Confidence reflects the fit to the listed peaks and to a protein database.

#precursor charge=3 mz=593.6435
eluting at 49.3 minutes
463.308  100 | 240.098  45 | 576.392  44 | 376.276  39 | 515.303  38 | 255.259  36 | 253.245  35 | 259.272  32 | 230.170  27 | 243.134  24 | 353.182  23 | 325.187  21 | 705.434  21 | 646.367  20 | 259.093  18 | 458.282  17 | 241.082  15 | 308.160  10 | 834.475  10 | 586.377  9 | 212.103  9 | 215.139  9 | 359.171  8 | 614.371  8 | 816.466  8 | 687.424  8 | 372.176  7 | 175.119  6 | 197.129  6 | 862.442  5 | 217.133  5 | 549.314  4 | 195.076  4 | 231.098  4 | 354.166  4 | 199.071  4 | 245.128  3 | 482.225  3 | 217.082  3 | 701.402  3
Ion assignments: 175.119 = y1, 230.170 = tag ion, 458.282 = b1, 515.303 = b2, 549.314 = y4, 586.377 = a3, 614.371 = b3, 646.367 = y5, 701.402 = b4, 862.442 = y7
Ranking:
1. [TMT6plex]-K[Succinyl]GVSSESEPFNLR - 90%
Elemental formula: C74[13C]4H124N19[15N]O27
Mass error: +2.1 ppm
Share of listed intensity explained: 20%
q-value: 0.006
Precursor neutral mass: 1777.909 Da
Stretches of unproven order: S5-E6, S7-E8, F10-L12

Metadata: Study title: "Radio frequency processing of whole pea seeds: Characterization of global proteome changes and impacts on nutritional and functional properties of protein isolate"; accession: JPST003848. Sample: Lathyrus oleraceus subsp. oleraceus. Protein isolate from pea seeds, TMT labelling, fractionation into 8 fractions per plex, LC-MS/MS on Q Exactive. The proteins were cleaved with trypsin. Spectra were acquired on Q Exactive.